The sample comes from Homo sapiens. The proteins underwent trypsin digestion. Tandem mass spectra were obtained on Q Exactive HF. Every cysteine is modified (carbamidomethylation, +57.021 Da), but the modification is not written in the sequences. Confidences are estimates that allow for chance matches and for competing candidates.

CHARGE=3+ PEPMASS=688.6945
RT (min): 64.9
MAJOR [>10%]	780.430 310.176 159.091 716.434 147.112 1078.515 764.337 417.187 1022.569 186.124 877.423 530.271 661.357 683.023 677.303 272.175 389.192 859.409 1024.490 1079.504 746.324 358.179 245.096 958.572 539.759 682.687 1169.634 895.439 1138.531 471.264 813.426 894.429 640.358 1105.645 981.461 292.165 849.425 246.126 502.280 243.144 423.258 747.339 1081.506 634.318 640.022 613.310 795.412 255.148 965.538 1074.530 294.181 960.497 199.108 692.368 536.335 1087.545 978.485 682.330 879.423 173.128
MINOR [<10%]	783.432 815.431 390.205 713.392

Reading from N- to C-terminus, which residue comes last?
Lysine [K].

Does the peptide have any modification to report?
Yes. What should be reported: oxidation on M6 and oxidation on M14.

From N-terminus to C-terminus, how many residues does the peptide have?
It has 18 residues.

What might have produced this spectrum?
EPAHLM(ox)SLFGGKPM(ox)IIYK, probability 99%

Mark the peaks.
y1: 147.11
internal GK: 186.12
a2: 199.11
internal GGK: 243.14
internal PM(ox): 245.10
y2-H2O: 292.17
y2: 310.18
internal PM(ox)I: 358.18
b4-H2O: 417.19
y3: 423.26
internal PM(ox)II: 471.26
b5-H2O: 530.27
y4: 536.34
b12-NH3²⁺: 634.32
b6-H2O: 677.30
p-H2O³⁺: 682.69
p-NH3³⁺: 683.02
y6-CH4SO: 716.43
b7-H2O: 764.34
y6: 780.43
y14²⁺: 815.43
b8-H2O: 877.42
b8: 895.44
y9-CH4SO: 958.57
y8: 965.54
y9: 1022.57
b9-H2O: 1024.49
b10-H2O: 1081.51
b11-H2O: 1138.53
y10: 1169.63

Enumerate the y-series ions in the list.
y1, y2, y3, y4, y6, y8, y9, y10 and y14.

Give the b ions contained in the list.
b8.

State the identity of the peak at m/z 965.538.
m/z 965.538 is assigned as y8, that is, the last 8 residues (GKPMIIYK), charge 1+.

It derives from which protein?
Gelsolin (GSN, P06396), residues 531 to 548.